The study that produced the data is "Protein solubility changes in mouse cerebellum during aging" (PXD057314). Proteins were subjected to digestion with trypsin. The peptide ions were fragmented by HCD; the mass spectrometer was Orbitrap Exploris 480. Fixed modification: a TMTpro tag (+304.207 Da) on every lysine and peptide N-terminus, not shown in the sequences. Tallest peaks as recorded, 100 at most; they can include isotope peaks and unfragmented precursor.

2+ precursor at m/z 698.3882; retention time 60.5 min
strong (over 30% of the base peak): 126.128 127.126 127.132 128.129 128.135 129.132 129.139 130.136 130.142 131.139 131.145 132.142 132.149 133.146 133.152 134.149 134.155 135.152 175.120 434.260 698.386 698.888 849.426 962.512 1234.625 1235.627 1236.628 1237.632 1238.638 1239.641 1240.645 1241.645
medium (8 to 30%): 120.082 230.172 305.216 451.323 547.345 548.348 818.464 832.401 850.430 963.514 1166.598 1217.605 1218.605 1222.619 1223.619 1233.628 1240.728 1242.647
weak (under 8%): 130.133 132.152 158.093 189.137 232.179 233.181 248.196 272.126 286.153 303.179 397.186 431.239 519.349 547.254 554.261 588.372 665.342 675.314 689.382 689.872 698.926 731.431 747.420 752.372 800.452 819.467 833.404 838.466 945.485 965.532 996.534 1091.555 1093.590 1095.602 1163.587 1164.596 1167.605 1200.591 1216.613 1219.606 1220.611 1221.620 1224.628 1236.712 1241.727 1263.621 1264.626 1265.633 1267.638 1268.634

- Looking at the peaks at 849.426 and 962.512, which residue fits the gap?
  Spacing 113.086 -> leucine or isoleucine (L/I), residue mass 113.084.

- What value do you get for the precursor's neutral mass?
  Using (m/z − 1.00728) × 2, the mass is 1394.762 Da.

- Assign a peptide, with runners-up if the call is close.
  1. ELPSSFQQR (confidence 99%)

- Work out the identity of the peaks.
  175.120 = y1, 303.179 = y2, 431.239 = y3, 665.342 = y5, 752.372 = y6, 849.426 = y7, 962.512 = y8, 434.260 = b1, 547.345 = b2, 731.431 = b4, 818.464 = b5, 965.532 = b6, 1093.590 = b7, 158.093 = y1-NH3, 286.153 = y2-NH3, 832.401 = y7-NH3, 945.485 = y8-NH3, 800.452 = b5-H2O, 519.349 = a2, 689.382 = p-H2O++, 689.872 = p-NH3++, 698.386 = p++, 272.126 = internal PSS, 547.254 = internal PSSFQ, 675.314 = internal PSSFQQ, 120.082 = Imm-F, 305.216 = whole tag, 126.128 = reporter, 127.126 = reporter, 127.132 = reporter, 128.129 = reporter, 128.135 = reporter, 129.132 = reporter, 129.139 = reporter, 130.133 = reporter, 130.136 = reporter, 130.142 = reporter, 131.139 = reporter, 131.145 = reporter, 132.142 = reporter, 132.149 = reporter, 132.152 = reporter, 133.146 = reporter, 133.152 = reporter, 134.149 = reporter, 134.155 = reporter, 135.152 = reporter, 548.348 = b2 M+1, 698.888 = p++ M+1, 819.467 = b5 M+1, 833.404 = y7-NH3 M+1, 850.430 = y7 M+1, 963.514 = y8 M+1

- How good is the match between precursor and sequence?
  The calculated m/z comes out at 698.3812, for an error of +10.0 ppm.

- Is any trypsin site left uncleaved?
  No missed cleavages.

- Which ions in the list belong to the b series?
  b1, b2, b4, b5, b6 and b7.

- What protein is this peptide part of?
  Protein DGCR6 (Dgcr6, O35347), residues 34 to 42.